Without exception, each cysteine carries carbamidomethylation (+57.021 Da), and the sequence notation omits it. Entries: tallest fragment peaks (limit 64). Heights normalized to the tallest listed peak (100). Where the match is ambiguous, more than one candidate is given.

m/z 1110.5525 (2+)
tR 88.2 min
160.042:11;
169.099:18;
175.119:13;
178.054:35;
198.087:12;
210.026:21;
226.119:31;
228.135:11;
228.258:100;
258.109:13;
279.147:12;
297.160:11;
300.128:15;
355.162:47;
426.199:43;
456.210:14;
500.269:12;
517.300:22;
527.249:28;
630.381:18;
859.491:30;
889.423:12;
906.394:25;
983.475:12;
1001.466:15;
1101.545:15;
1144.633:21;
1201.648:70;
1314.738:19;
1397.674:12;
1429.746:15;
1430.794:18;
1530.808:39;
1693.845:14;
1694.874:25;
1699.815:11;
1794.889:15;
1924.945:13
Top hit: APQETYTDIGGLDTQIQEIK
Probability correct: 0.99
Modified residues: none
Molecular formula: C96H154N24O36
Calculated monoisotopic mass: 2219.0958 Da
Precursor mass error: -2.4 ppm
Intensity explained: 64%
Bonds covered: 12 of 19
Precursor neutral mass: 2219.090 Da
Residues whose order the peaks leave open: A1-P2, G11-D13, T14-Q15, Q17-K20
Labelled peaks: 169.099 is b2 | 226.119 is int(PQ) | 228.135 is int(IGG) | 258.109 is int(QE) | 279.147 is b3-H2O | 297.160 is b3 | 355.162 is int(PQE) | 426.199 is b4 | 456.210 is int(PQET) | 500.269 is y4-NH3 | 517.300 is y4 | 527.249 is b5 | 630.381 is y5 | 859.491 is y7 | 906.394 is b8 | 1001.466 is b9-H2O | 1101.545 is precursor-H2O++ | 1144.633 is y10 | 1201.648 is y11 | 1314.738 is y12 | 1429.746 is y13 | 1530.808 is y14 | 1693.845 is y15 | 1794.889 is y16

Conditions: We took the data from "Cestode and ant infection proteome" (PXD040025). This sample is of Temnothorax nylanderi origin. Protease used: trypsin. Instrument: Q Exactive HF; fragmentation: HCD.